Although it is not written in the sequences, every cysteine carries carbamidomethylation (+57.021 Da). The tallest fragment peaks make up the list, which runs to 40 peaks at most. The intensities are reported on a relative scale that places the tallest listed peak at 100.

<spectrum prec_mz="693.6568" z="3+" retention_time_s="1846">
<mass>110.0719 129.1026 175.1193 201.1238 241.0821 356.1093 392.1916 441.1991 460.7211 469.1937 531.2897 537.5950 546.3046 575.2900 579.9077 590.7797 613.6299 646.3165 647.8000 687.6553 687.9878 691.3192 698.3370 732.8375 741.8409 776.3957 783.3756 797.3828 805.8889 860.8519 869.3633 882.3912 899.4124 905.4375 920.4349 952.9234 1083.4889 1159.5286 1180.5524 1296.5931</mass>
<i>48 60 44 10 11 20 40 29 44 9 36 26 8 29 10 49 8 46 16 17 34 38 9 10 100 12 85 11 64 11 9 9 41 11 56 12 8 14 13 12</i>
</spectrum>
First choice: (pyro)-QEDIKTSNPYHHDQLDR
Estimated confidence: 99%
Mods: cyclisation to pyroglutamate on the N-terminus
Backbone bonds with an ion: 13 of 16
Taxon: Homo sapiens
Precursor neutral mass: 2077.949 Da
Identified fragments: y1 +R 175.1193; y4 +QLD 531.2897; y5 +D 646.3165; y6 +H 783.3756; y6 2+ 392.1916; y7 +H 920.4349; y7 2+ 460.7211; y8 +Y 1083.4889; y9 +P 1180.5524; y9 2+ 590.7797; y10 2+ +N 647.8000; y11 2+ +S 691.3192; y12 2+ +T 741.8409; y13 2+ +K 805.8889; y14 3+ +I 575.2900; y15 3+ +D 613.6299; b2 +(pyro)-QE 241.0821; b3 +D 356.1093; b4 +I 469.1937; b6 +KT 698.3370; b8 +SN 899.4124; b10 +PY 1159.5286; b11 +H 1296.5931; b16 2+ 952.9234; y12-H2O 2+ 732.8375; y13-NH3 2+ 797.3828; b8-NH3 882.3912; a4 441.1991; precursor-H2O 3+ 687.6553; precursor-NH3 3+ 687.9878; immonium H 110.0719

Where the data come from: Sample species: Homo sapiens. The proteins underwent trypsin digestion. Frag. method: HCD.